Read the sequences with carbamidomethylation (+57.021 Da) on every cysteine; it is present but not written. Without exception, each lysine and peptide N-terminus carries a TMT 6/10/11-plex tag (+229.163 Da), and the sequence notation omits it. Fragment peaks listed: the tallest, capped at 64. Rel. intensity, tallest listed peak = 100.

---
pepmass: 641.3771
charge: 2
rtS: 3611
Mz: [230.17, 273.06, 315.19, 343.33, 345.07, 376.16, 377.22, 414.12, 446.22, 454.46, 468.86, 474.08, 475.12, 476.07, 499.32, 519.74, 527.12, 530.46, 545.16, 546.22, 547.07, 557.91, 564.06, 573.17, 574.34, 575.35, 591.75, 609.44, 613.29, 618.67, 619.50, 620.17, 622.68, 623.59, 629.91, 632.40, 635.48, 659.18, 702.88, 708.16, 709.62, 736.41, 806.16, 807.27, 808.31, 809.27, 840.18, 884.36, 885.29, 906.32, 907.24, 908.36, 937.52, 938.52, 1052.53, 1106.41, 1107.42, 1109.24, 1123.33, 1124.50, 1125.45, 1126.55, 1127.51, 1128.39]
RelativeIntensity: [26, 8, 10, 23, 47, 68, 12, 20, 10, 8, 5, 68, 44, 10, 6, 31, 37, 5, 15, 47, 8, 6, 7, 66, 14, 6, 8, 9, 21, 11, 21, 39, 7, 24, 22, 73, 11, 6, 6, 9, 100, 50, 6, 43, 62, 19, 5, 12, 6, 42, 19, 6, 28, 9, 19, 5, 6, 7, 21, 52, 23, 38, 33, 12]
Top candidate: DEVYAVK (confidence 99%)
Modified residues: only the fixed ones | Chemical formula: C53[13C]8H98N10[15N]2O17 | Calculated monoisotopic mass: 1280.7382 Da | Bond coverage: 6 of 6 | Precursor neutral mass: 1280.740 Da | Residues the ladder does not order: none
Identified fragments:
b(1)	345.07
y(1)	376.16
y(1) 13C	377.22
a(2)	446.22
b(2)	474.08
a(3)	545.16
y(3)	546.22
y(3) 13C	547.07
b(3)	573.17
b(3) 13C	574.34
precursor-H2O++	632.40
b(5)	807.27
y(5)	808.31
y(5) 13C	809.27
b(6)	906.32
b(6) 13C	907.24
y(6)	937.52
y(6) 13C	938.52

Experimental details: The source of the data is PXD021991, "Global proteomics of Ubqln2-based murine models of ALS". Species in the dataset: Homo sapiens and Mus musculus. Cleavage enzyme: trypsin. Fragmentation by CID. MS2 resolution: low (0.5 m/z tolerance).